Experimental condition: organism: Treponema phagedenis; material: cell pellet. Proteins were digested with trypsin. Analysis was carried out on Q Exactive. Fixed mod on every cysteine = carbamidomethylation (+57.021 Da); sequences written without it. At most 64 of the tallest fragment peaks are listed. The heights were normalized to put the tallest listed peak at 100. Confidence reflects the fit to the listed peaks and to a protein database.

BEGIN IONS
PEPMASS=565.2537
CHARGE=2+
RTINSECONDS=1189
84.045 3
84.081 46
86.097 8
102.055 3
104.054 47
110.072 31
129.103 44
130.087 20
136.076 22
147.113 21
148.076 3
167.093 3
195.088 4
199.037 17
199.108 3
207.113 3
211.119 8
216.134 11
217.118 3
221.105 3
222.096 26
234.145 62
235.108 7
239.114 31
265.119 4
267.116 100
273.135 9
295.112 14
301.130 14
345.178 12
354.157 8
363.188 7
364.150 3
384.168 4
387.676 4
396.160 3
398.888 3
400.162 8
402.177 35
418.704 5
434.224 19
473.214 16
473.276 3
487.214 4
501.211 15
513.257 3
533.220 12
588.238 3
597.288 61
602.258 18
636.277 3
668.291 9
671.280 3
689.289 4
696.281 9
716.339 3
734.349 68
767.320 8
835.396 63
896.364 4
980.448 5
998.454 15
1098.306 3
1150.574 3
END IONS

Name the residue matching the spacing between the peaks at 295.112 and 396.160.
Here the gap is 101.048, a match for threonine (T) with its residue mass of 101.048.

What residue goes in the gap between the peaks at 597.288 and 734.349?
Peak-to-peak difference 137.061; matches histidine (H), residue mass 137.059.

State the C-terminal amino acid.
Residue: lysine (K).

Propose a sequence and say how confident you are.
MYTHYAESK 99%

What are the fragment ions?
84.045 (imm E-H2O); 84.081 (imm K-NH3); 102.055 (imm E); 104.054 (imm M); 110.072 (imm H); 129.103 (y1-H2O); 130.087 (y1-NH3); 136.076 (imm Y); 147.113 (y1); 207.113 (internal YA-CO); 211.119 (internal TH-CO); 216.134 (y2-H2O); 217.118 (y2-NH3); 221.105 (internal TH-H2O); 234.145 (y2); 235.108 (internal YA); 239.114 (internal TH); 265.119 (internal YT); 267.116 (b4++); 273.135 (internal HY-CO); 295.112 (b2); 301.130 (internal HY); 345.178 (y3-H2O); 363.188 (y3); 364.150 (internal YAE); 384.168 (b6++); 396.160 (b3); 402.177 (internal YTH); 434.224 (y4); 473.214 (internal THYA); 501.211 (internal HYAE); 533.220 (b4); 597.288 (y5); 668.291 (a5); 696.281 (b5); 716.339 (y6-H2O); 734.349 (y6); 767.320 (b6); 835.396 (y7); 896.364 (b7); 980.448 (y8-H2O); 998.454 (y8)

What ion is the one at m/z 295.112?
The signal at m/z 295.112 is annotated b2: the first 2 residues (MY), charge 1+.

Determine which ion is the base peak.
m/z 267.116, ion b4++, the first 4 residues (MYTH), charge 2+.

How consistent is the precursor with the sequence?
Error +1.6 ppm vs. calculated m/z 565.2528.

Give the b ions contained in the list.
b2, b3, b4, b5, b6 and b7.